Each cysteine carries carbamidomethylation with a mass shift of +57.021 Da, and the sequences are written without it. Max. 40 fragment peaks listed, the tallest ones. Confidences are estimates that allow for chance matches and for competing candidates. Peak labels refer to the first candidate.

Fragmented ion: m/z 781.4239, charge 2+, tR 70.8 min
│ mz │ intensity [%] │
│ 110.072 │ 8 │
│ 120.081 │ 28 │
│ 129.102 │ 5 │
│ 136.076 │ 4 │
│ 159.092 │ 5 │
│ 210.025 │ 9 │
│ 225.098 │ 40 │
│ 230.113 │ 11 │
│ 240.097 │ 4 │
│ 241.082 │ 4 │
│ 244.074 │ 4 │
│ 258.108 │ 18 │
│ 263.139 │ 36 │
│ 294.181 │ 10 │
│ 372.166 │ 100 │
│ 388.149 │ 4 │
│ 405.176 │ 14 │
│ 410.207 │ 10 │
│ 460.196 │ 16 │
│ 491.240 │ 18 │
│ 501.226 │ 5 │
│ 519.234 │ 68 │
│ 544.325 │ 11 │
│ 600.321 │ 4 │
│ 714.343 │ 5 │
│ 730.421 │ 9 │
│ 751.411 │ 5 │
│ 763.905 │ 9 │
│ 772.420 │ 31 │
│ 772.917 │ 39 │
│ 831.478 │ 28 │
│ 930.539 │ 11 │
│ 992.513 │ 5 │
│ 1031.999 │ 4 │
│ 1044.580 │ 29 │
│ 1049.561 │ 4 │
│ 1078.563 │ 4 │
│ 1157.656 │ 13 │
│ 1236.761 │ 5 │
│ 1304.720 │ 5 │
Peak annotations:
imm H 110.072
imm F 120.081
y1-H2O 129.102
a2 230.113
b2-H2O 240.097
b2-NH3 241.082
b2 258.108
y2 294.181
b3-NH3 388.149
b3 405.176
b4-NH3 501.226
y4 544.325
b6-NH3 714.343
y6 730.421
precursor-H2O++ 772.420
precursor-NH3++ 772.917
y7 831.478
y8 930.539
y9 1044.580
y10 1157.656
y11 1304.720
Candidates: {"QEFLNVTSVHLFK": "99%"}
Modified residues: none
Mass error: +2.1 ppm
Backbone bonds with an ion: 8 of 12
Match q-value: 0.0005
From protein: Coagulation factor XIII A chain (F13A1, P00488)
Protein's organism: Homo sapiens
Specificity: one end was not made by the enzyme

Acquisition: Organism of origin: Homo sapiens. The enzyme used for digestion was trypsin. The mass spectrometer used was Q Exactive HF, with HCD as the fragmentation method.